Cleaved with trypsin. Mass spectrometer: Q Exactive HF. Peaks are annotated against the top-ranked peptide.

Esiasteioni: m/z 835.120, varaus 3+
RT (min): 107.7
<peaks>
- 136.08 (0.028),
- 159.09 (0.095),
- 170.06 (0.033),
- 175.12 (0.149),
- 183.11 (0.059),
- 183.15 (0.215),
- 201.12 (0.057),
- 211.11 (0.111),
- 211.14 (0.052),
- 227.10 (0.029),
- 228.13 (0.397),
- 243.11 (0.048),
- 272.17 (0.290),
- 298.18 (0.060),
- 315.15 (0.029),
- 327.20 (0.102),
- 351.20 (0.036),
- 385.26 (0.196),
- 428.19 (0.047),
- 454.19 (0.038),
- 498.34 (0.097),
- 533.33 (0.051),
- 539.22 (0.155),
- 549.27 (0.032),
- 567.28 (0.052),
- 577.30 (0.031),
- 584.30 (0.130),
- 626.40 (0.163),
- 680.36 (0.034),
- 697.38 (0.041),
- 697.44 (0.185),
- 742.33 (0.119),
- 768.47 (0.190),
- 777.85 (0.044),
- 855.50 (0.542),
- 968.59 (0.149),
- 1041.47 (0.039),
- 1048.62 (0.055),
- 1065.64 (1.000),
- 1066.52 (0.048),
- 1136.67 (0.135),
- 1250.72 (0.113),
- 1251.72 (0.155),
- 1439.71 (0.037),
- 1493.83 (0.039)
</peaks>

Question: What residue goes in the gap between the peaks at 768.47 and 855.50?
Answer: The difference is 87.03, which corresponds to serine (S), residue mass 87.03.

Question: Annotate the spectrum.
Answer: y1 +R = 175.12, y2 +P = 272.17, y3 +L = 385.26, y4 +I = 498.34, y5 +Q = 626.40, y6 +A = 697.44, y7 +A = 768.47, y8 +S = 855.50, y9 +L = 968.59, y10 +P = 1065.64, y10++ = 533.33, y11 +A = 1136.67, y12 +N = 1250.72, b2 +LN = 228.13, b3 +V = 327.20, b6 +ADA = 584.30, y10-NH3 = 1048.62, b2-NH3 = 211.11, b6-NH3 = 567.28, b7-NH3 = 680.36, int LS-H2O = 183.11, int PL-CO = 183.15, int LS = 201.12, int PL = 211.14, int QN = 243.11, int PLS = 298.18, int WQ = 315.15, immonium W = 159.09, y12 isotope = 1251.72

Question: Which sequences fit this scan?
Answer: {"LNVADAIWQNGANAPLSAAQILPR": "confident, 99%"}

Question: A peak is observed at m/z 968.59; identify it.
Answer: That's y9 at m/z 968.59, in other words the last 9 residues (LSAAQILPR), charge 1+.

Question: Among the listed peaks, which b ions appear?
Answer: b2, b3 and b6.